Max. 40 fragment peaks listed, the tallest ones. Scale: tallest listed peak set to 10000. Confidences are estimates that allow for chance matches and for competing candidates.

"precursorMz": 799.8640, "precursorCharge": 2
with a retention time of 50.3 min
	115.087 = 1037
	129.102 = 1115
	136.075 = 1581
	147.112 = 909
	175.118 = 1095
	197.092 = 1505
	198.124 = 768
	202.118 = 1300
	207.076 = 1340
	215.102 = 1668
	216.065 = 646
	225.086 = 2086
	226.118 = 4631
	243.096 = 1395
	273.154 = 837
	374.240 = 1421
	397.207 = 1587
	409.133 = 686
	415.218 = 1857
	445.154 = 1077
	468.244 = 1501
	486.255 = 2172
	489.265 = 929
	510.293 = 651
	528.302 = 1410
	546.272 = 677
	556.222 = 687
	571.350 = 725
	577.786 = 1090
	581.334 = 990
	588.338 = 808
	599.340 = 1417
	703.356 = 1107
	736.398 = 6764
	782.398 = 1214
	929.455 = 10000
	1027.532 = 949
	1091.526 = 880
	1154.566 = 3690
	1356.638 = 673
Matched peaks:
147.112  y1+
374.240  y4+
489.265  y5+
588.338  y6+
703.356  y7+
929.455  y9+
1154.566  y11+
577.786  y11++
1356.638  y13+
243.096  b2+
445.154  b4+
129.102  y1-H2O+
225.086  b2-H2O+
215.102  a2+
198.124  internal PQ-CO
226.118  internal PQ
556.222  internal PEDVD
Possible peptides:
1. (+42.01)-EASDPQPEDVDGGLK, probability 75%
Precursor neutral mass: 1597.713 Da

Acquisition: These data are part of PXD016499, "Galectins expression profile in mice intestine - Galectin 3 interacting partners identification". This one is from Mus musculus. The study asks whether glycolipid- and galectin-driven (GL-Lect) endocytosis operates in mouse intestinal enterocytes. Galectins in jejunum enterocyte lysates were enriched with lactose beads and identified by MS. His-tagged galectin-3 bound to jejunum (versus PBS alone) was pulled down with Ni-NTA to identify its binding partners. Sample conditions: strain: C57BL/6; material: jejunum enterocytes. Protein digestion was performed with trypsin. Dissociation method: HCD.